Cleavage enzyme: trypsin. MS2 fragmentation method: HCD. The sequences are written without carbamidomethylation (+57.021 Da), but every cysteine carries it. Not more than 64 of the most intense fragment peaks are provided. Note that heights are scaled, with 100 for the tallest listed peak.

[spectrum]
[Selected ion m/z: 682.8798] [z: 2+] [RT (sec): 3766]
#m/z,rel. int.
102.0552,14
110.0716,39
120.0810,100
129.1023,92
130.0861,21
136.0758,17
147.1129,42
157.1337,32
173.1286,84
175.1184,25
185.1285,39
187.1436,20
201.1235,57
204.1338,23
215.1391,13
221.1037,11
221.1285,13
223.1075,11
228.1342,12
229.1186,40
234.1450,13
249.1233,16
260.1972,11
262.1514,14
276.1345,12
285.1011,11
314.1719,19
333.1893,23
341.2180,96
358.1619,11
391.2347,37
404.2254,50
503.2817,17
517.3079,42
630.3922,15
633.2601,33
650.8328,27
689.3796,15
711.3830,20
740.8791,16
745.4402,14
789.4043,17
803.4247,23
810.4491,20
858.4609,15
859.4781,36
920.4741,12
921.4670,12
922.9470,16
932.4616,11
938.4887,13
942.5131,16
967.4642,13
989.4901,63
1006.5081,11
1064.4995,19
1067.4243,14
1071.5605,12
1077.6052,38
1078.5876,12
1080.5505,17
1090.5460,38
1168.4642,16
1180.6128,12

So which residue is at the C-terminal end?
The residue is lysine (K).

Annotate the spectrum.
{"E immonium": 102.0552, "H immonium": 110.0716, "y1-H2O": 129.1023, "y1-NH3": 130.0861, "y1": 147.1129, "a2": 157.1337, "b2": 185.1285, "y2": 204.1338, "b3": 314.1719, "y6": 711.3830, "y7": 810.4491, "b8": 920.4741, "y8-NH3": 921.4670, "y10": 1180.6128}

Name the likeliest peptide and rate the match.
ALELQVHEIQGK
Reliability: almost certain
Other contenders: nothing close

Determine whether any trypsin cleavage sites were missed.
No site was missed.

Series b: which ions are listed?
b2, b3 and b8.